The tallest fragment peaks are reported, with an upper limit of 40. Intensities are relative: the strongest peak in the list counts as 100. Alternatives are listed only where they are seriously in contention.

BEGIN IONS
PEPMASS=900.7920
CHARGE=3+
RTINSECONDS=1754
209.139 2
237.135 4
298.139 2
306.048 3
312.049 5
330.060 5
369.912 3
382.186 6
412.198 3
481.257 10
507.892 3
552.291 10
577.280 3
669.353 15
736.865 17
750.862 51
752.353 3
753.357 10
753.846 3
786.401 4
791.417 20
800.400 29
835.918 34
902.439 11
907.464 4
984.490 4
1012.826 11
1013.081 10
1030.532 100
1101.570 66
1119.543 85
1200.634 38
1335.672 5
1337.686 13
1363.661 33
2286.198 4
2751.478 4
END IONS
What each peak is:
- 1030.532: y9
- 1101.570: y10 +A
- 1200.634: y11 +V
- 1337.686: y12 +H
- 669.353: y12^2
- 791.417: y14^2 +PF
- 907.464: b9
- 1119.543: b11 +PD
- 1363.661: b13 +PF
- 750.862: b14^2 +H
- 800.400: b15^2 +V
- 835.918: b16^2 +A
- 1335.672: a13
- 209.139: int. HV-CO
- 237.135: int. HV
- 382.186: int. PFH
- 481.257: int. PFHV
- 552.291: int. PFHVA
Rank 1: [Gln->pyro-Glu]-QADRPAALTPDPFHVAPALNEVMTR
Estimated confidence: fairly confident
Modified residues: cyclisation to pyroglutamate on the N-terminus
Elemental formula: C119H186N34O36S
Mass error: +1.9 ppm
Share of listed intensity explained: 83%
Source protein: Poly(3-hydroxyalkanoate) polymerase (CCNA_01444, A0A0H3C9D4)
Species: Caulobacter vibrioides
Observed mass: 2699.354 Da
Order taken from the database: Q1-T9, P10-D11, P12-F13, P17-R25

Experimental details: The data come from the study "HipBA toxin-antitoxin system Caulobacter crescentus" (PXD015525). The sample originates from Caulobacter vibrioides NA1000. The proteins underwent trypsin digestion. Acquisition: HCD on Q Exactive.